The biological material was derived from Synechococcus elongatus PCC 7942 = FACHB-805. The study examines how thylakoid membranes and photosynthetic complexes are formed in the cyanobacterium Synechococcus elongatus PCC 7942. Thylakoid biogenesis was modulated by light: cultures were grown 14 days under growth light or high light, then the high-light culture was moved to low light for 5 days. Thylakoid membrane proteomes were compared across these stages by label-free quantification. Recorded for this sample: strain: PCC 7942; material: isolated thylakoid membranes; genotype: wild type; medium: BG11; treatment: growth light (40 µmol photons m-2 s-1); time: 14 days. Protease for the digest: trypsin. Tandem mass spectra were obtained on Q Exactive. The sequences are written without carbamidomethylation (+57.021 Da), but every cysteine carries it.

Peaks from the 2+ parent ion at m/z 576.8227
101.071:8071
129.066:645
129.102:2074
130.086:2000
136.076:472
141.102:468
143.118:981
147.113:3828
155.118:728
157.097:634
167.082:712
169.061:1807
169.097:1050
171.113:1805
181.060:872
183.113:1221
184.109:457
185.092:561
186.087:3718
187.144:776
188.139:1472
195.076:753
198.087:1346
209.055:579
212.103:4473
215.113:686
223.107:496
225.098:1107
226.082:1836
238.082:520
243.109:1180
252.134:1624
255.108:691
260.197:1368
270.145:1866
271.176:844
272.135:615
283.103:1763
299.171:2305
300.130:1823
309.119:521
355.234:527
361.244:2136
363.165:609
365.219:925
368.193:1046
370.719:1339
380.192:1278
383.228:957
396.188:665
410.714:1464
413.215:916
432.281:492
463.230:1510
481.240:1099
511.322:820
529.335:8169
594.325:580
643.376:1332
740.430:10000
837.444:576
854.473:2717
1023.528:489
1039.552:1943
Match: IGQNPNPATIK 99%
Precursor mass error: +0.8 ppm; Matched intensity: 74%; Backbone bonds with an ion: 10 of 10; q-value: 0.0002; Observed mass: 1151.631 Da; Residues the ladder does not order: none
What each peak is:
mz,ion
147.113,y1 +K
260.197,y2 +I
361.244,y3 +T
432.281,y4 +A
529.335,y5 +P
643.376,y6 +N
740.430,y7 +P
370.719,y7++
854.473,y8 +N
1039.552,y10 +GQ
171.113,b2 +IG
299.171,b3 +Q
413.215,b4 +N
129.102,y1-H2O
130.086,y1-NH3
511.322,y5-H2O
837.444,y8-NH3
396.188,b4-NH3
143.118,a2
271.176,a3
141.102,internal PA-CO
169.097,internal PA
184.109,internal NP-CO
186.087,internal GQ
212.103,internal NP
215.113,internal QN-CO
243.109,internal QN
252.134,internal PAT-H2O
270.145,internal PAT
300.130,internal GQN
380.192,internal PNPA
383.228,internal PATI
481.240,internal PNPAT
594.325,internal PNPATI
101.071,imm Q